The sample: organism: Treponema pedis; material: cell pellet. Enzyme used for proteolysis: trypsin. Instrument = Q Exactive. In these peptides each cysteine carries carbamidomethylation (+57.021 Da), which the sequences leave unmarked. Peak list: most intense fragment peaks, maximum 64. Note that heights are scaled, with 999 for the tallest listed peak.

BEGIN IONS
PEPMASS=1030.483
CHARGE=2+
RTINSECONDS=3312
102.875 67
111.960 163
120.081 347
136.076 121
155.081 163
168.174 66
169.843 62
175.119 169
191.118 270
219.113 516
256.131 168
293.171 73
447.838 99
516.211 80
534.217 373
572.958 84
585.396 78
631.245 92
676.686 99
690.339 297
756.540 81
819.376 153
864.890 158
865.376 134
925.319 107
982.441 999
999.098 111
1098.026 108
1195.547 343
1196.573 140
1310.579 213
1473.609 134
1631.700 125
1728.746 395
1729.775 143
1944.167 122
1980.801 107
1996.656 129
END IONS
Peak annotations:
- 982.441: y(8)+
- 219.113: b(2)+
- 1728.746: y(15)+
- 534.217: int. PGTYD
- 120.081: immonium F
- 1195.547: y(10)+
- 690.339: y(6)+
- 191.118: a(2)+
- 1310.579: y(11)+
- 175.119: y(1)+
- 256.131: int. PGT
- 155.081: int. PG
- 864.890: y(15)++
- 819.376: y(7)+
- 1631.700: y(14)+
- 136.076: immonium Y
Interpretation: FALPGTYDNVYEAQNAMR, probability 99%
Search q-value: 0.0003
Protein: LOR/SDH bifunctional protein (TPE_0505, S6A2V6)
Stretches of unproven order: F1-A2, G5-Y7, N9-V10, A13-M17